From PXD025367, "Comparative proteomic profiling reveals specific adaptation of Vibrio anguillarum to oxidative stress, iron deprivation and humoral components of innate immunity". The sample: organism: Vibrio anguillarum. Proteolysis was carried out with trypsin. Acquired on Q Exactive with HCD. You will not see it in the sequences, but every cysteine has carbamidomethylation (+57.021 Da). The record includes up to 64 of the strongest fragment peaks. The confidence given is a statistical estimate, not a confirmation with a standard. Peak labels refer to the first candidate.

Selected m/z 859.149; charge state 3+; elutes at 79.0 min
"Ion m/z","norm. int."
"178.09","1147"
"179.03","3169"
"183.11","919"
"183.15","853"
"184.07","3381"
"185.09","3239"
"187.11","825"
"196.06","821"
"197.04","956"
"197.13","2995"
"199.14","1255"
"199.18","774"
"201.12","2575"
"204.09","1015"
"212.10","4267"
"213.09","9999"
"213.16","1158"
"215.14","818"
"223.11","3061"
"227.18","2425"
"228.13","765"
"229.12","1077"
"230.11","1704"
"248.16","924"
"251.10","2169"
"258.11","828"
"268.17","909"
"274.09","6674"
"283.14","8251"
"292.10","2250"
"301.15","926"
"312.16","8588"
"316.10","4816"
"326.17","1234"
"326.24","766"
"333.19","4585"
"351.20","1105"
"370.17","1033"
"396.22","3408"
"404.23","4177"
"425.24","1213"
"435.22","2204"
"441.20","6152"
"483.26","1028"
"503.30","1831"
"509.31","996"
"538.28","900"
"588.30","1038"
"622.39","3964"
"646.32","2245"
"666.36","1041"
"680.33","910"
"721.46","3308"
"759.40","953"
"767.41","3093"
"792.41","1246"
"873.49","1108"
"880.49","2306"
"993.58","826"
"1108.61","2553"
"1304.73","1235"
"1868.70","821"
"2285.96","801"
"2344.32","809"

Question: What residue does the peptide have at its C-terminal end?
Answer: Lysine, i.e. K.

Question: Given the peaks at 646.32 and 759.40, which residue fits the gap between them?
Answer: For a gap of 113.08, the match is leucine or isoleucine (L/I), with residue mass 113.08.

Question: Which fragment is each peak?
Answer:
  333.19 y2 +WK
  404.23 y3 +A
  503.30 y4 +V
  666.36 y5 +Y
  767.41 y6 +T
  880.49 y7 +L
  993.58 y8 +I
  1108.61 y9 +D
  1304.73 y11 +PV
  251.10 b2 +YS
  646.32 b6
  759.40 b7 +L
  223.11 a2
  283.14 PNA internal
  301.15 VSN internal
  312.16 PVD internal
  326.24 LLV internal
  370.17 SPNA internal
  396.22 PNAI internal
  425.24 PVDI internal
  435.22 TYVA internal
  509.31 PNAIL internal
  622.39 PNAILL internal

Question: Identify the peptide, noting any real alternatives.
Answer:
  YSPNAILLVVSNPVDILTYVAWK (0.99)

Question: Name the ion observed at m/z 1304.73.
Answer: Peak at m/z 1304.73, assigned y11: the last 11 residues (PVDILTYVAWK), charge 1+.

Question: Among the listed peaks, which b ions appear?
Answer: b2, b6 and b7.